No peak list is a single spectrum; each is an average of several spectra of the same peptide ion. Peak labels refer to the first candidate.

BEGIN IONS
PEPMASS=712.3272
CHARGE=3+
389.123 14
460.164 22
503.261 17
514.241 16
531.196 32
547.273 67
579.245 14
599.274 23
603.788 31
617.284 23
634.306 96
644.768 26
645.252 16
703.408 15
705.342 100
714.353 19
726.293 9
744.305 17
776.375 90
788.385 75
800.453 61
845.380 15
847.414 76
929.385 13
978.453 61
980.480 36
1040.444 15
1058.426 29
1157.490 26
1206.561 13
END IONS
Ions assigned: 389.123 b4, 460.164 b5, 531.196 b6, 547.273 y5, 603.788 y12²⁺, 617.284 y6-NH3, 634.306 y6, 705.342 y7, 726.293 b9-H2O, 744.305 b9, 776.375 y8, 847.414 y9, 929.385 b11, 978.453 y10, 1058.426 b12, 1157.490 b13, 1206.561 y12
Best candidate: GDDTAAGGVGQEVMAAASPTSSR
Confidence in the match: secure
PTMs: none; Chemical formula: C84H139N27O36S; Monoisotopic mass: 2133.9597 Da; Explained intensity: 68%; Cleavages seen: 12 of 22

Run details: Source organism: Zea mays. Fragmentation: CID.